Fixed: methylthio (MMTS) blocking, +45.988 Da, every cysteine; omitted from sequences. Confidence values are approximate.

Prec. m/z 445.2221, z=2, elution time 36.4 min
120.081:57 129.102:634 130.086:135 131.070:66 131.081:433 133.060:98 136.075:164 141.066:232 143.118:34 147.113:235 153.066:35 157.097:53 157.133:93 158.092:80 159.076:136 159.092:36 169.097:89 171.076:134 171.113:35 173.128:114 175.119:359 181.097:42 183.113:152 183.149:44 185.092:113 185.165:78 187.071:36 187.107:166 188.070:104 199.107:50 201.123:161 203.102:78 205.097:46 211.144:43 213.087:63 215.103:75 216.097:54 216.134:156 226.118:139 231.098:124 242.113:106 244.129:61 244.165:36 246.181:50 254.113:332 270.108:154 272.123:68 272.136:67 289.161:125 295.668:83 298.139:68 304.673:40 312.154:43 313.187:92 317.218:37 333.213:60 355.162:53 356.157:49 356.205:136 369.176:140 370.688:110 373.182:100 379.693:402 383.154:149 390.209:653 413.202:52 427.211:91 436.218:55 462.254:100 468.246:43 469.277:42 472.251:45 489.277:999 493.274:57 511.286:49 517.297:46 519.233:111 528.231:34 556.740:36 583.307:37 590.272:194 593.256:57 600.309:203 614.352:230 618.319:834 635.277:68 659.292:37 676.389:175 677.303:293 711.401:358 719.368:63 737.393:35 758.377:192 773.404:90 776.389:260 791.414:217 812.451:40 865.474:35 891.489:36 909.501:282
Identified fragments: 175.119: y1; 289.161: y2; 390.209: y3; 489.277: y4; 618.319: y5; 719.368: y6; 776.389: y7; 171.076: b2; 272.123: b3; 158.092: y1-NH3; 272.136: y2-NH3; 373.182: y3-NH3; 472.251: y4-NH3; 600.309: y5-H2O; 758.377: y7-H2O; 379.693: y7-H2O++; 153.066: b2-H2O; 254.113: b3-H2O; 383.154: b4-H2O; 244.129: a3; 436.218: parent-H2O++
Assignment: [+42.0106]-AGTEVTNR [0.99]
Mods: acetylation on the N-terminus; Molecular formula: C35H60N12O15; Cleavages seen: 7 of 7; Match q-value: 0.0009
Looks chimeric with: LPSKPTPPAEAVK [z=3] - 147.113: y1; 211.144: b2; 246.181: y2; 317.218: y3; 517.297: y5; 614.352: y6; 711.401: y7; 812.451: y8; 909.501: y9

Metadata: Biological source: Marchantia polymorpha. Proteolysis was carried out with trypsin. Which instrument and fragmentation? Orbitrap Exploris 480 and HCD.